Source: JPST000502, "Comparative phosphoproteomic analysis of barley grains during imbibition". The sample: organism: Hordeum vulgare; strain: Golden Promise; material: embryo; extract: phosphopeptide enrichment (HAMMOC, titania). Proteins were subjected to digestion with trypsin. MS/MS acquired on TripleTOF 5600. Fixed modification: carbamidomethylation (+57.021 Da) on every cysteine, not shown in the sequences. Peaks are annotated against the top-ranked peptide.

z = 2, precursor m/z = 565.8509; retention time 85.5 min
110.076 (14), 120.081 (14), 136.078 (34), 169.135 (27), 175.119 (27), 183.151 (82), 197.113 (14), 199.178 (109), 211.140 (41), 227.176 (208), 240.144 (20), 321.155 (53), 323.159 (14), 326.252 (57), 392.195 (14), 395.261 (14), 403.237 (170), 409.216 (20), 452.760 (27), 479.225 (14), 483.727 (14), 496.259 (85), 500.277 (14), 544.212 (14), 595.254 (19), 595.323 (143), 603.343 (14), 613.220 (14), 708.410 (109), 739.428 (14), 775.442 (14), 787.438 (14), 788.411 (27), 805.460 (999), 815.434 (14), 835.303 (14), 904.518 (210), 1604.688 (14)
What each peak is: 805.46 = y7+, 904.52 = y8+, 227.18 = b2+, 403.24 = y7++, 595.32 = y5+, 199.18 = a2+, 708.41 = y6+, 496.26 = y4+, 321.16 = y2-NH3+, 136.08 = immonium Y, 175.12 = y1+, 452.76 = y8++, 409.22 = y3+, 392.20 = y3-NH3+, 479.23 = y4-NH3+, 787.44 = y7-H2O+
Peptide: LLVPLVSAYR
Confidence in the match: firm
Modified residues: none; Chemical formula: C54H91N13O13; Monoisotopic mass: 1129.6859 Da; Mass error: +1.2 ppm; Matched intensity: 82%; Backbone bonds with an ion: 7 of 9; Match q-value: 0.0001; Residues whose order the peaks leave open: A8-Y9